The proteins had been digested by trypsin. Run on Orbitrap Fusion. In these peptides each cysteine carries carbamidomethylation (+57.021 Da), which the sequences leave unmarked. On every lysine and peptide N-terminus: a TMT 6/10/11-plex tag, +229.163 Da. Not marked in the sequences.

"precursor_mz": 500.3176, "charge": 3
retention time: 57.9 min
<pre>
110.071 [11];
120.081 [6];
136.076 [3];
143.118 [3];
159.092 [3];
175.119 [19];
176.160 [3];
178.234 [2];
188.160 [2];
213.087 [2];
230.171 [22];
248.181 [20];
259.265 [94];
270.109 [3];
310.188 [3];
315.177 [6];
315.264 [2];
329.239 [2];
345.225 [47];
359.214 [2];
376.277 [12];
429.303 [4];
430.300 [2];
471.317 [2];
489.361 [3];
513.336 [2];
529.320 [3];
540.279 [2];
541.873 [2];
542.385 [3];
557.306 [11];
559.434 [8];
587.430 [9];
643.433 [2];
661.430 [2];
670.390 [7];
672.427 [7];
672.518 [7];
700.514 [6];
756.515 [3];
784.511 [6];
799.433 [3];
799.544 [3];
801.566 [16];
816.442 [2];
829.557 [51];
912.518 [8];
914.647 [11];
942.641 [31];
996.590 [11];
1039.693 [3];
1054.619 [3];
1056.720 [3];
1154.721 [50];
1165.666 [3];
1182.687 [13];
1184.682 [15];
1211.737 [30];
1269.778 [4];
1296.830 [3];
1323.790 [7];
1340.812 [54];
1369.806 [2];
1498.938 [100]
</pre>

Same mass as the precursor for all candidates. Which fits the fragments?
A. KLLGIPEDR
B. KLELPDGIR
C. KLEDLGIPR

Answer: B, KLELPDGIR. b and y ions that find a matching peak: 5 for A, 13 for B and 7 for C.

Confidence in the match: 99%
Annotation:
  175.119 y1+
  345.225 y3+
  557.306 y5+
  670.390 y6+
  799.433 y7+
  912.518 y8+
  587.430 b1+
  700.514 b2+
  829.557 b3+
  942.641 b4+
  1039.693 b5+
  1154.721 b6+
  1211.737 b7+
  540.279 y5-NH3+
  559.434 a1+
  672.518 a2+
  801.566 a3+
  914.647 a4+
  1498.938 precursor+
  270.109 int(PDG)
  230.171 tag ion